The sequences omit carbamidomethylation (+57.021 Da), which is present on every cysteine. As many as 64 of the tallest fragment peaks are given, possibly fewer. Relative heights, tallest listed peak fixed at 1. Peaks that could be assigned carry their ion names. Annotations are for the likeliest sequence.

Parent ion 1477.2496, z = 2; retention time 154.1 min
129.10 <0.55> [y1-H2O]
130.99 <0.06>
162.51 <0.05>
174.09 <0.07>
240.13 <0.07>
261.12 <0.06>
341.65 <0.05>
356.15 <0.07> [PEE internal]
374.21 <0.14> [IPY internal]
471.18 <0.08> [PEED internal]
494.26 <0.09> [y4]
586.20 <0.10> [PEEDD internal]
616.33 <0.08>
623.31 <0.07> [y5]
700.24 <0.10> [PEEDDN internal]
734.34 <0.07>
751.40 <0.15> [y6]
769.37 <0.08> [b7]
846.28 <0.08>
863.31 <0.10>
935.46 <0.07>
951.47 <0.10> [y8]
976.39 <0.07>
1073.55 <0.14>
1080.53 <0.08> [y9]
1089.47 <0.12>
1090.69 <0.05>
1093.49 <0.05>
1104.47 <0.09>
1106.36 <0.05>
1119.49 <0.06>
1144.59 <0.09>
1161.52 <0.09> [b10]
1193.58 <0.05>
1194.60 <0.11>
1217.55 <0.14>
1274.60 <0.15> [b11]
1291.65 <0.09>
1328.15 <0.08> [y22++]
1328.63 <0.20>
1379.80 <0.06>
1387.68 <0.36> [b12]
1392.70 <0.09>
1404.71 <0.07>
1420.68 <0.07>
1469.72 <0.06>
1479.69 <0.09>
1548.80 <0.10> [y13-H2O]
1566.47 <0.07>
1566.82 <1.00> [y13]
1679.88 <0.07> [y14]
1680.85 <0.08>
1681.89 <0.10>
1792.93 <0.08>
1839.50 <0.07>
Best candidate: AVKPEEDDNYLIPYILEAEKEAFEK
Assignment confidence: 90%
Monoisotopic mass: 2952.4644 Da; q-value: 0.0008; Protein's organism: Candida albicans

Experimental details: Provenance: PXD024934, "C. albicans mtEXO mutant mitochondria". Species sampled: Candida albicans. Sample details: material: isolated mitochondria; extract: FASP trypsin digest. For digestion, trypsin was used. The instrument was LTQ Orbitrap Elite, and the fragmentation method was HCD.